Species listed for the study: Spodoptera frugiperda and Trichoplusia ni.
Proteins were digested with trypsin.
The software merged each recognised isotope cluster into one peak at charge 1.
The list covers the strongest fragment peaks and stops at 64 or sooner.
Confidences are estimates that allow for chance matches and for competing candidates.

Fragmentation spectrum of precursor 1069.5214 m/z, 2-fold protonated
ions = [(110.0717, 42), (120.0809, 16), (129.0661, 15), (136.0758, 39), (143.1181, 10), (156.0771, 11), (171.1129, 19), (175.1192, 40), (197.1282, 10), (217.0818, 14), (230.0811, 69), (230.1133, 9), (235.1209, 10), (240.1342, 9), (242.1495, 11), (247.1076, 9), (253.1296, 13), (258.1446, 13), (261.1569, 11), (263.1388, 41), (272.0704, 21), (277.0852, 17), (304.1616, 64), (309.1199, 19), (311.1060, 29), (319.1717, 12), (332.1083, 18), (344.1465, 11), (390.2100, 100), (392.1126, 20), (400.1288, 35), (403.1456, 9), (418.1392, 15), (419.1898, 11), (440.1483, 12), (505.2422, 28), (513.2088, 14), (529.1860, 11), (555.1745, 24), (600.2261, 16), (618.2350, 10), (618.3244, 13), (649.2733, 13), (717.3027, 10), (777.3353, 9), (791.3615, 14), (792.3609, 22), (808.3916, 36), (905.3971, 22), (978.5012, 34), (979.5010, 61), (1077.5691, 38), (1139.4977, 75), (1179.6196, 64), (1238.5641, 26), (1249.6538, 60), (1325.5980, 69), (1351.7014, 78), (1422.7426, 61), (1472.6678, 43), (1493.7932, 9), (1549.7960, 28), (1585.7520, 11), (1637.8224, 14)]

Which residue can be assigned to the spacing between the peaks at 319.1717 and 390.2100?
The peaks are 71.0383 apart, matching alanine (A) with residue mass 71.0371.

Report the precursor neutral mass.
With 1.00728 as the proton mass, (m/z − 1.00728) × 2 = 2137.028 Da.

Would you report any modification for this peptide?
Yes, list oxidation to kynurenine on W16.

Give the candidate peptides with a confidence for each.
#1 VASEDSGAATATVGLW(+3.99)IDAGSR (fairly confident)

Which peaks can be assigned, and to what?
143.1181 = a2 | 171.1129 = b2 | 175.1192 = y1 | 240.1342 = b3-H2O | 258.1446 = b3 | 319.1717 = y3 | 332.1083 = internal-SED | 390.2100 = y4 | 403.1456 = internal-ASED | 419.1898 = internal-W(+3.99)ID | 618.3244 = y6 | 717.3027 = b8 | 791.3615 = y7-NH3 | 808.3916 = y7 | 978.5012 = y9 | 1077.5691 = y10 | 1249.6538 = y12 | 1549.7960 = y16

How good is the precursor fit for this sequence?
Referenced to the computed m/z of 1069.5216, the error is -0.2 ppm.

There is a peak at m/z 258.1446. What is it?
For m/z 258.1446, the assignment is b3: the first 3 residues (VAS), charge 1+.

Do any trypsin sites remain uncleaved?
None present.